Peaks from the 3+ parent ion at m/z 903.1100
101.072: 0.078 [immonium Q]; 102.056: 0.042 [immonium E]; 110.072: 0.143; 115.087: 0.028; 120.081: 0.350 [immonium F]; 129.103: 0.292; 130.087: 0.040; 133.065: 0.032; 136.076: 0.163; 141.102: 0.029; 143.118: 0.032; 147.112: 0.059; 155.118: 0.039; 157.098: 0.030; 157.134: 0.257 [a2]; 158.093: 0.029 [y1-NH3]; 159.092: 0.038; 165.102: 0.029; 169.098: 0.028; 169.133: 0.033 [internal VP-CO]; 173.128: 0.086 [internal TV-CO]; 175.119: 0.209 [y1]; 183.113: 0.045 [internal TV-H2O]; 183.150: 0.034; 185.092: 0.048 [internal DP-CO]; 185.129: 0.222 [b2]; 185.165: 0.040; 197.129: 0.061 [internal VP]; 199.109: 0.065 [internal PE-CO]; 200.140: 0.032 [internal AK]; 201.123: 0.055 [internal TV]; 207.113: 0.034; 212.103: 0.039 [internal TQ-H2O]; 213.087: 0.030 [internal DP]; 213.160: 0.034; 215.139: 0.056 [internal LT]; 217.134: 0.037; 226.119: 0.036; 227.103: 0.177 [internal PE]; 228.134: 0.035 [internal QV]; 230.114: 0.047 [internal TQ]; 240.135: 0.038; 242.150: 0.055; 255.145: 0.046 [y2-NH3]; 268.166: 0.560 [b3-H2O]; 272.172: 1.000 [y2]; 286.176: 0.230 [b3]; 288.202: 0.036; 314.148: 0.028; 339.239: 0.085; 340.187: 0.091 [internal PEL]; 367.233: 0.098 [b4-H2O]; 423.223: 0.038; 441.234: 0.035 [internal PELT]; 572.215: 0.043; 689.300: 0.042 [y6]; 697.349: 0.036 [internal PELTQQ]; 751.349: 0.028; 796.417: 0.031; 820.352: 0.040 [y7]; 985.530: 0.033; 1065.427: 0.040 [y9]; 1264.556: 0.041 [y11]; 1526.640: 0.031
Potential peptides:
#1 ALTVPELTQQVFDAKNMMAAC[Carbamidomethyl]DPR picked at isotope +1 (90%)
Monoisotopic mass: 2705.2975 Da | Bond coverage: 8 of 23 | Protein match: Tubulin beta chain (TUBB, P07437) | Residues: 283-306

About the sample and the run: Source species: Homo sapiens. Recorded for this sample: material: peripheral blood mononuclear cells; treatment: untreated control; extract: cytoplasmic proteins; method: LC-MS/MS, Q Exactive. Digest: trypsin. Ions fragmented via HCD.